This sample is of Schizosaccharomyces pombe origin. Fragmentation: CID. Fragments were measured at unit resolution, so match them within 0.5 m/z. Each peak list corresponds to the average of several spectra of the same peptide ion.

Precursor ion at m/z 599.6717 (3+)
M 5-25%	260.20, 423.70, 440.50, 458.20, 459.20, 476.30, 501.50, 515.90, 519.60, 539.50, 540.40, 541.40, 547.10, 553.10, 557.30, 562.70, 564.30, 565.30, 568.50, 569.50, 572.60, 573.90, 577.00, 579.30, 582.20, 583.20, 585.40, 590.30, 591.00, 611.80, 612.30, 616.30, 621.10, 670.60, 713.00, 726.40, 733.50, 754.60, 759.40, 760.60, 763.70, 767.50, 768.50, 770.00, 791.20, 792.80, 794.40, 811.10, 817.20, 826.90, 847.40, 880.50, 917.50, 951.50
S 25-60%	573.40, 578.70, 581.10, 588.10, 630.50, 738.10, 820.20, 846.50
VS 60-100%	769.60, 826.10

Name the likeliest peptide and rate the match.
ASLGEVPILASEEQLLK
Probability correct: 99%
Not ruled out: none close

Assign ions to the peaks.
- 826.10: b(16)²⁺
- 769.60: b(15)²⁺
- 846.50: y(7)
- 630.50: y(5)
- 820.20: y(15)²⁺
- 763.70: y(14)²⁺
- 767.50: b(8)
- 621.10: y(11)²⁺
- 557.30: b(6)
- 572.60: y(10)²⁺
- 670.60: y(12)²⁺
- 458.20: b(5)
- 917.50: y(8)
- 759.40: y(6)
- 515.90: y(9)²⁺
- 880.50: b(9)
- 476.30: b(10)²⁺
- 501.50: y(4)
- 951.50: b(10)
- 768.50: b(8) iso1
- 847.40: y(7) iso1
- 713.00: b(14)²⁺
- 260.20: y(2)

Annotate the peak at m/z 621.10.
The peak at m/z 621.10 is y(11)²⁺: the last 11 residues (PILASEEQLLK), charge 2+.